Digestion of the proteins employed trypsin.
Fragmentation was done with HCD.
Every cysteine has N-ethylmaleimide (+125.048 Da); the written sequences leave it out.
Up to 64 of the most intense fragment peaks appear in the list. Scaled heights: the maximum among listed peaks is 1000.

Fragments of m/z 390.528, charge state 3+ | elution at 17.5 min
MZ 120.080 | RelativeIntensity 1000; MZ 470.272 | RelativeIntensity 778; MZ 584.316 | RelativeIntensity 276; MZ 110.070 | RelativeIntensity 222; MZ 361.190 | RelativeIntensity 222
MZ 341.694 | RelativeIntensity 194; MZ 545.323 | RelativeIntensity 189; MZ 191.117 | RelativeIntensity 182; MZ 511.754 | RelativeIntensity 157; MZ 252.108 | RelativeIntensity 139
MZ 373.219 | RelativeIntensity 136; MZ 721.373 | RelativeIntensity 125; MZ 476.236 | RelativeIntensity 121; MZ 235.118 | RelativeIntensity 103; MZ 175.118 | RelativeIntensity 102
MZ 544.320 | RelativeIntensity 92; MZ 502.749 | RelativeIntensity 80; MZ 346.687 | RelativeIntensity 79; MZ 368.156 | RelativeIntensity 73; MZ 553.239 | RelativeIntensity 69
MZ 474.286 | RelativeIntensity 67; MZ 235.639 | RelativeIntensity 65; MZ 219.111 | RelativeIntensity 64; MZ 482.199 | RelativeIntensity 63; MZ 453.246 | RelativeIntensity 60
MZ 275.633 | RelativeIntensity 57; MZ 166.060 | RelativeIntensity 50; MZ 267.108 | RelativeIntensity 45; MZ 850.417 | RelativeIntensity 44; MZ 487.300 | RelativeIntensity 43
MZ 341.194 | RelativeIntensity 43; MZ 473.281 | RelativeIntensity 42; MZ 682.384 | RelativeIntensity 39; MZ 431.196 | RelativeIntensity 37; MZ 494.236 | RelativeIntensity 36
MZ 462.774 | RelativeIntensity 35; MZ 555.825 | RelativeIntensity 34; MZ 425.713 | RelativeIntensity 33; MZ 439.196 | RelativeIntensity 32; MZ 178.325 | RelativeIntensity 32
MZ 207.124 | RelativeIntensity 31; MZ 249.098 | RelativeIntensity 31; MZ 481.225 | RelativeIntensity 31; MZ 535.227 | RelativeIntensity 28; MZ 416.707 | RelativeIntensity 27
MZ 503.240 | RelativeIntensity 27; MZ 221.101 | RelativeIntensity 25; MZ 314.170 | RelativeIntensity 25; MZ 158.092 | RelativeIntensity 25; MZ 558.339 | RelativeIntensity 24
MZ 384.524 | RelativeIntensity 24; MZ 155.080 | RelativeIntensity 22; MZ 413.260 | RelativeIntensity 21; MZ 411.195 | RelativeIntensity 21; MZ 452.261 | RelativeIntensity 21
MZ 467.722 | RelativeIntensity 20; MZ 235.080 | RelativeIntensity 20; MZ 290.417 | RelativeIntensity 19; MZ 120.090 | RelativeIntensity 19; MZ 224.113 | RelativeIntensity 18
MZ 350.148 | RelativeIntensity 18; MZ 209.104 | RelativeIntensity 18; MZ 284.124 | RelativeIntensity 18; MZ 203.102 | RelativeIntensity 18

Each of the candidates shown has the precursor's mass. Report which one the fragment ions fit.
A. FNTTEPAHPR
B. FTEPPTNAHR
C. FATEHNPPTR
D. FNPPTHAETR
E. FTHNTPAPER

Answer: C (FATEHNPPTR). Matched b and y fragment ions: 2 for A, 2 for B, 12 for C, 2 for D and 2 for E.

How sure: confident, 99%
Marked peaks: 175.118 [y1], 373.219 [y3], 470.272 [y4], 235.639 [y4++], 584.316 [y5], 721.373 [y6], 361.190 [y6++], 850.417 [y7], 425.713 [y7++], 476.236 [y8++], 511.754 [y9++], 219.111 [b2], 158.092 [y1-NH3], 452.261 [y4-H2O], 453.246 [y4-NH3], 416.707 [y7-H2O++], 467.722 [y8-NH3++], 502.749 [y9-H2O++], 503.240 [y9-NH3++], 431.196 [b4-H2O], 439.196 [b8-NH3++], 191.117 [a2], 384.524 [precursor-H2O+++], 224.113 [int(HN-CO)], 249.098 [int(EH-H2O)], 252.108 [int(HN)], 267.108 [int(EH)], 350.148 [int(TEH-H2O)], 368.156 [int(TEH)], 482.199 [int(TEHN)], 110.070 [H immonium], 120.080 [F immonium]